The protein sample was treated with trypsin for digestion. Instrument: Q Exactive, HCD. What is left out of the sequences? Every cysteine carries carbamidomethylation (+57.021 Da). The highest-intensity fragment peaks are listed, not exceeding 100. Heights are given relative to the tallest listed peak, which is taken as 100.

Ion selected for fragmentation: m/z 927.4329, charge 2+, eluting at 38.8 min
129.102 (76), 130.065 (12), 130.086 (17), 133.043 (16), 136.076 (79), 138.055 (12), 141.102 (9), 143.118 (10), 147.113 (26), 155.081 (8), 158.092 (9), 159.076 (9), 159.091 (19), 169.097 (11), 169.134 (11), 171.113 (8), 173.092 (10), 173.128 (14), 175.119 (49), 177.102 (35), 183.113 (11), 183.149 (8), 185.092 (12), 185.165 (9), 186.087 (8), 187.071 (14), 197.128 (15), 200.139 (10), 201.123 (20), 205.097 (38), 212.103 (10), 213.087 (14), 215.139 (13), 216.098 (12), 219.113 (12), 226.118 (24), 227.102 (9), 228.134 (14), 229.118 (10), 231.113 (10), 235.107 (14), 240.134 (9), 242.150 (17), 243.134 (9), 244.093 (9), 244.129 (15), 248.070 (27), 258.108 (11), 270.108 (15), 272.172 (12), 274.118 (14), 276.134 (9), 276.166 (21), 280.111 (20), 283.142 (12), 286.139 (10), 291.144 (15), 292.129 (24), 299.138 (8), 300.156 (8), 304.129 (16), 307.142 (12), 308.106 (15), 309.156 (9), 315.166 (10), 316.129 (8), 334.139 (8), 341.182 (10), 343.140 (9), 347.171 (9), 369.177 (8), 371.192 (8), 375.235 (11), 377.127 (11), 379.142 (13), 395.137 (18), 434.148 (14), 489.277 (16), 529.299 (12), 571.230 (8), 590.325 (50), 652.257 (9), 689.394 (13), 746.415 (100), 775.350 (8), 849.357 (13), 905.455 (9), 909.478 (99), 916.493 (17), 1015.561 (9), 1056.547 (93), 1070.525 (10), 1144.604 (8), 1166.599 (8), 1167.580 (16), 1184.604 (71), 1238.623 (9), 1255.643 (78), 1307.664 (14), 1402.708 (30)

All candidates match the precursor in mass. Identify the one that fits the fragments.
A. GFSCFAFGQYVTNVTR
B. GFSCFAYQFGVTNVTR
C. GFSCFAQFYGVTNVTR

It's C: GFSCFAQFYGVTNVTR. The b and y ion matches total 11 for A, 12 for B and 14 for C.

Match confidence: 0.99
Marked peaks: 746.415 (y7); 909.478 (y8); 1056.547 (y9); 136.076 (imm. Y); 1255.643 (y11); 1184.604 (y10); 590.325 (y5); 175.119 (y1); 205.097 (b2); 177.102 (a2); 1402.708 (y12); 248.070 (SC internal); 292.129 (b3); 276.166 (y2); 201.123 (VT internal); 280.111 (CF-28 internal); 395.137 (FSC internal); 133.043 (imm. C(cam)); 1167.580 (y10-17); 489.277 (y4); 308.106 (CF internal); 235.107 (FS internal); 173.128 (VT-28 internal); 434.148 (b4-18); 274.118 (b3-18); 379.142 (CFA internal); 689.394 (y6); 216.098 (TN internal); 219.113 (FA internal); 375.235 (y3); 377.127 (FSC-18 internal); 183.113 (VT-18 internal); 315.166 (VTN internal); 158.092 (y1-17); 652.257 (b6-18); 1238.623 (y11-17); 347.171 (FAQ internal); 276.134 (QF internal); 1166.599 (y10-18)